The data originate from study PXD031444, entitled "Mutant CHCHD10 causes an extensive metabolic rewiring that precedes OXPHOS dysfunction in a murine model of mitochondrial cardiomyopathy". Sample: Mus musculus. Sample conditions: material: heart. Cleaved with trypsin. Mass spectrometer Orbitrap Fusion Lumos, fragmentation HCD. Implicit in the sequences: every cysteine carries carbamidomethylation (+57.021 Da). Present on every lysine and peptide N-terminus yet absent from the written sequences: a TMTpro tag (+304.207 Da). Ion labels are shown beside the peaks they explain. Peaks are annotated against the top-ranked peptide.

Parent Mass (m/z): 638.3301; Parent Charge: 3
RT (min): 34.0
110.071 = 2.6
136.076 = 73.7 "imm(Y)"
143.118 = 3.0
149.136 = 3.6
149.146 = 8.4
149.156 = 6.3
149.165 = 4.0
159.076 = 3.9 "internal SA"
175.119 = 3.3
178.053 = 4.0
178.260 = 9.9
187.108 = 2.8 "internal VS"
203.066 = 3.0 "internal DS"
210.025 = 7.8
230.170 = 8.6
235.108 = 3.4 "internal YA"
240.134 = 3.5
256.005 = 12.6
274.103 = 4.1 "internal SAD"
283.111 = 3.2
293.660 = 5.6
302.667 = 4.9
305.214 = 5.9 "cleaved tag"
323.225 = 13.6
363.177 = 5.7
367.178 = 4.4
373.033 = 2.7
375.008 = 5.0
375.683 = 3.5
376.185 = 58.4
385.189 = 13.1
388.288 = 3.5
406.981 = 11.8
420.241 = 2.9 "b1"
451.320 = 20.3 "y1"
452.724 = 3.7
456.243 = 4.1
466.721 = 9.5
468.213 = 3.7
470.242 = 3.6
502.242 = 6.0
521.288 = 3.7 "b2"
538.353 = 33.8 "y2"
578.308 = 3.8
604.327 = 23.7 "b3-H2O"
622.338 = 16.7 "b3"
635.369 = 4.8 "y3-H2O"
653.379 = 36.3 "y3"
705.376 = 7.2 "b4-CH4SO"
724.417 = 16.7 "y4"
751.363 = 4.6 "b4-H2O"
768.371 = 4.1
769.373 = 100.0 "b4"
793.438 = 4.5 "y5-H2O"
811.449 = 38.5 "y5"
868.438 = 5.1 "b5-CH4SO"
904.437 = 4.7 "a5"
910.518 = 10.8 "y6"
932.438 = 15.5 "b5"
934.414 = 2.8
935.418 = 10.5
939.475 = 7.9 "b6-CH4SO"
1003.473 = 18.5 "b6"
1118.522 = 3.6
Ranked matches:
1. DTTM(+15.99)YAVSADSK | 90%
Modifications: oxidation on M4 | Elemental formula: C69[13C]14H135N15[15N]4O29S | Calculated mass: 1911.9745 Da | Precursor error: -3.1 ppm | Bonds covered: 11 of 11 | Neutral mass: 1911.968 Da